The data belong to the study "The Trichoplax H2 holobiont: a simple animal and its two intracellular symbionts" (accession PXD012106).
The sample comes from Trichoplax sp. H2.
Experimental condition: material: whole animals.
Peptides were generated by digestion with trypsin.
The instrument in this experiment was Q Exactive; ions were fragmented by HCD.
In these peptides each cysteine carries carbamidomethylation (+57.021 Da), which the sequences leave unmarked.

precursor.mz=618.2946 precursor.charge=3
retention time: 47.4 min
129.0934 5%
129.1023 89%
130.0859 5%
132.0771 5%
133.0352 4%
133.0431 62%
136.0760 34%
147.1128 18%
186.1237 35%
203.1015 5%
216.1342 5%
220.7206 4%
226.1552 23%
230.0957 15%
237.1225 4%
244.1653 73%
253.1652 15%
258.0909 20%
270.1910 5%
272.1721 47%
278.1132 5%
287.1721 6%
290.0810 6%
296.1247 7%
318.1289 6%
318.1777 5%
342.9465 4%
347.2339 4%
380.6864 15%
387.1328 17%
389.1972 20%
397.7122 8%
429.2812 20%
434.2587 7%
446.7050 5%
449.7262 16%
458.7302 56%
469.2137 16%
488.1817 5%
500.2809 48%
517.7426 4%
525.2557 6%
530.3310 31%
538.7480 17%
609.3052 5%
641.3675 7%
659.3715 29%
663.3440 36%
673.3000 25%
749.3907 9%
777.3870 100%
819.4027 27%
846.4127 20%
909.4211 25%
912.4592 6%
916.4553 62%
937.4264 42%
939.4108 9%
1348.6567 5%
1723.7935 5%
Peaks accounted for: 777.3870: b(6) | 129.1023: y(1)-H2O | 244.1653: y(2) | 916.4553: y(8) | 133.0431: immonium C(cam) | 458.7302: y(8)^2 | 500.2809: b(4) | 937.4264: b(7) | 663.3440: b(5) | 186.1237: b(3)^2 | 136.0760: immonium Y | 530.3310: y(5) | 659.3715: y(6) | 819.4027: y(7) | 673.3000: int PCETGK | 909.4211: a(7) | 226.1552: y(2)-H2O | 389.1972: b(6)^2 | 258.0909: int CP | 429.2812: y(4) | 147.1128: y(1) | 538.7480: y(9)^2 | 387.1328: int PCE | 449.7262: y(8)-H2O^2 | 469.2137: b(7)^2 | 380.6864: b(6)-NH3^2 | 253.1652: b(2)-NH3 | 230.0957: int CP-CO | 749.3907: a(6) | 641.3675: y(6)-H2O | 287.1721: int TGK | 290.0810: int CE | 130.0859: y(1)-NH3 | 488.1817: int PCET | 278.1132: int YN | 270.1910: b(2) | 517.7426: b(8)^2
Top hit: IRTEYNCPCETGKPK 99%
Modified residues: only the fixed ones
Elemental formula: C77H125N23O26S2
Monoisotopic mass: 1851.8608 Da
Cleavages seen: 12 of 14
From protein: Elongation factor G, mitochondrial (TRIADDRAFT_50837, B3S7N0)
Position in protein: 471-485
Measured neutral mass: 1851.862 Da